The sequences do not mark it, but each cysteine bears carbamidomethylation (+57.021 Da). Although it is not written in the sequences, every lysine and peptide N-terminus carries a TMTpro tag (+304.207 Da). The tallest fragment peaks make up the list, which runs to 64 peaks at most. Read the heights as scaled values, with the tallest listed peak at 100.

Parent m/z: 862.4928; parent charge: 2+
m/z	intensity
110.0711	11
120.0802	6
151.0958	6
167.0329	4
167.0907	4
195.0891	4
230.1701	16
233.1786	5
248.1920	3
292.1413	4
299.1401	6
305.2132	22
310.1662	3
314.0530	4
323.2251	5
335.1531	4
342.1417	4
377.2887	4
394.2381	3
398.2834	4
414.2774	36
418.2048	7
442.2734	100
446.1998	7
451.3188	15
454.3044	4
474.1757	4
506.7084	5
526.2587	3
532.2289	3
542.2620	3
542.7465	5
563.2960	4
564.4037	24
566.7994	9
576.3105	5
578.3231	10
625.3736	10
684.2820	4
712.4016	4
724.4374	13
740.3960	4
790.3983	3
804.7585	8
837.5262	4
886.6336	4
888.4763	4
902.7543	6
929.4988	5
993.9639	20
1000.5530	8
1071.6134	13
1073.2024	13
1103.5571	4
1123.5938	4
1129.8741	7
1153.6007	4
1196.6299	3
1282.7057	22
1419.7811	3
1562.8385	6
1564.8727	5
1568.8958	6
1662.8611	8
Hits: {"HPNSFICLK": 0.99}
Molecular formula: C66[13C]14H128N16[15N]4O19S | Calculated monoisotopic mass: 1722.9736 Da | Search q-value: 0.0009 | Protein's organism: Homo sapiens | Neutral mass: 1722.971 Da
What each peak is: [(442.27, "b1+"), (414.28, "a1+"), (564.40, "y2+"), (305.21, "cleaved tag"), (1282.71, "y8+"), (451.32, "y1+"), (724.44, "y3+"), (1071.61, "y6+"), (110.07, "immonium H"), (625.37, "a3+"), (1000.55, "b6+"), (446.20, "int PNSF"), (120.08, "immonium F"), (740.40, "b4+"), (712.40, "a4+"), (837.53, "y4+")]

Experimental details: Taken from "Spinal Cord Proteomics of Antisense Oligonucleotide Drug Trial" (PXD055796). In terms of species, the sample is from Homo sapiens. The sample: run type: fraction series; material: spinal cord tissue; extract: high-pH reversed-phase peptide fraction; fraction: 24. Digestion was done with trypsin. Spectra were acquired by HCD fragmentation; the instrument was Orbitrap Astral.